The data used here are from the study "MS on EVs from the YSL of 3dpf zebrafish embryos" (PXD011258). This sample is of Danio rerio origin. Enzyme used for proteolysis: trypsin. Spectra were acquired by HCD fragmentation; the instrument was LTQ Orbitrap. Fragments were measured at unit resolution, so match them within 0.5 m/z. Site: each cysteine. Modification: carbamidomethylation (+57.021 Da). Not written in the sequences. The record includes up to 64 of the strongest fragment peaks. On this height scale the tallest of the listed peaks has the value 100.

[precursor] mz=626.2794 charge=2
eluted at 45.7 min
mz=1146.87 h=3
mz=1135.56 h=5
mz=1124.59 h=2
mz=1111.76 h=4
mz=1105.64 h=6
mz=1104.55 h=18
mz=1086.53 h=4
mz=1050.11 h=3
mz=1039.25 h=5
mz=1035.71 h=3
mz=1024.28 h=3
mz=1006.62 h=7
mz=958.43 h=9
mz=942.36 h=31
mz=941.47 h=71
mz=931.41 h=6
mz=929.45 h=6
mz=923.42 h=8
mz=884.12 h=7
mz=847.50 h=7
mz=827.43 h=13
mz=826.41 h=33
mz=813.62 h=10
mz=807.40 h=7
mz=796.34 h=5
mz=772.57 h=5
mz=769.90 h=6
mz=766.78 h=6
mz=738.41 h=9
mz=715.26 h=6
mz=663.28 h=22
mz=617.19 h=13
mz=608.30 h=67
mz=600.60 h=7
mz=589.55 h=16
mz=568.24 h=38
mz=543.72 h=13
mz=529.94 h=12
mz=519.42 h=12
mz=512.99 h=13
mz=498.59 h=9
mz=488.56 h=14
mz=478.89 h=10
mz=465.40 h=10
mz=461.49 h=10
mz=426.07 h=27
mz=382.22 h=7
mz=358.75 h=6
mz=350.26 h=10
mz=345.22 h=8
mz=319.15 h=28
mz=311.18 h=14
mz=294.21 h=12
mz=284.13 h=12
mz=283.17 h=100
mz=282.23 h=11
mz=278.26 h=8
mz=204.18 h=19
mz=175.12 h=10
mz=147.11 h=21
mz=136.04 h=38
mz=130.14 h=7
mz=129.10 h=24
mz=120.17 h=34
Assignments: y1-H2O = 129.10; imm. Y = 136.04; y1 = 147.11; y2 = 204.18; a2 = 283.17; b2 = 311.18; y3 = 319.15; b3 = 426.07; y5 = 519.42; precursor-H2O^2 = 617.19; y7 = 663.28; b6-H2O = 715.26; y8 = 826.41; y8 iso1 = 827.43; y9-H2O = 923.42; y9 = 941.47; y9 iso1 = 942.36; y10-H2O = 1086.53; y10 = 1104.55; y10 iso1 = 1105.64
Proposed sequence: FYDYGSTVN[+0.9840]GK, 99%
Modifications: deamidation on N9; Formula: C57H78N12O20; Calculated mass: 1250.5455 Da; Error: -1.0 ppm; Matched intensity: 52%; Cleavages seen: 8 of 10; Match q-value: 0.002; From protein: Pregnancy zone protein isoform X5 (a2m3a, A0A8M6YXV1); Species: Danio rerio; Precursor neutral mass: 1250.544 Da